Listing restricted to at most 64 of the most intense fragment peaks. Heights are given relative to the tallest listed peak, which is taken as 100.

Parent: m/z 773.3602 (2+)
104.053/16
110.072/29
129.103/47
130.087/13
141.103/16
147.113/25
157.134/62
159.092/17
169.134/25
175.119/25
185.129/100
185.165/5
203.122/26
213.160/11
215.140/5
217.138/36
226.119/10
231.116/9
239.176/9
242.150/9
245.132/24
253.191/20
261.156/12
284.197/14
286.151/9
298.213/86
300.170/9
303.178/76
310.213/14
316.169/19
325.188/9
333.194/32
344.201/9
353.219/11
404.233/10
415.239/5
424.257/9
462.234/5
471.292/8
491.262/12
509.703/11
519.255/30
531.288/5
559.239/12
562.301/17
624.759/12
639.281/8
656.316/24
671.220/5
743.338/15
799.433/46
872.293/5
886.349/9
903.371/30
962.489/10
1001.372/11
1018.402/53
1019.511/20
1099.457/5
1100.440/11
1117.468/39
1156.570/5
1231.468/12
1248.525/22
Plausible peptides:
1. LAIMVDC[Carbamidomethyl]SHGNSNK	very high
Molecular formula: C62H104N20O22S2; Monoisotopic mass: 1544.7075 Da; Mass error: -1.1 ppm; Intensity explained: 63%; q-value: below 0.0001; Observed mass: 1544.706 Da
Marked peaks:
147.113,y1
261.156,y2
462.234,y4
519.255,y5
656.316,y6
743.338,y7
903.371,y8
1018.402,y9
509.703,y9(2+)
1117.468,y10
559.239,y10(2+)
1248.525,y11
624.759,y11(2+)
185.129,b2
298.213,b3
129.103,y1-18
130.087,y1-17
639.281,y6-17
886.349,y8-17
1001.372,y9-17
1099.457,y10-18
1100.440,y10-17
1231.468,y11-17
157.134,a2
203.122,internal-MV-28
217.138,internal-IM-28
231.116,internal-MV
245.132,internal-IM
316.169,internal-AIM
344.201,internal-IMV
415.239,internal-AIMV
104.053,imm. M
110.072,imm. H

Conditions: The sample under study is from Neurospora crassa. Enzymatic digestion was performed using trypsin. MS/MS acquired on Q Exactive.